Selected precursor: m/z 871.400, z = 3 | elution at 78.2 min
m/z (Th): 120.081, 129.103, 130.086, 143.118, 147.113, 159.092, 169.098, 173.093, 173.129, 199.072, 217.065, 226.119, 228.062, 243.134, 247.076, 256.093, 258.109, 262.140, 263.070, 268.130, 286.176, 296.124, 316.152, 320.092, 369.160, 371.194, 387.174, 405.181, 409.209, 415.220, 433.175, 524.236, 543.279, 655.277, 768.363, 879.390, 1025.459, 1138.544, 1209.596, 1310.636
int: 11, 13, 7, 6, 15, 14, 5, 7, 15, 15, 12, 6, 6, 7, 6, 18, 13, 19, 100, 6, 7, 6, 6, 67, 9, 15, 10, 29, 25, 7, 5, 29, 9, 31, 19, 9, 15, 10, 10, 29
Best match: SIDYWQDNPAGAAPAWTNWFSSK - 0.60
Observed mass: 2611.178 Da
Fragment annotation:
147.113 → y1
768.363 → y6
316.152 → b3
129.103 → y1-H2O
130.086 → y1-NH3
173.129 → a2
120.081 → F immonium
159.092 → W immonium
Probably co-isolated: M(+15.99)DGITALEQIMDFDK/2 at m/z 871.90, with y2 262.140, b2 263.070, b3 320.092, y3 409.209, b4 433.175, y4 524.236, y5 655.277, y8 1025.459, y9 1138.544, y11 1310.636

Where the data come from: Sample details: material: cell pellet. Proteins were subjected to digestion with trypsin. For these measurements the instrument was Q Exactive.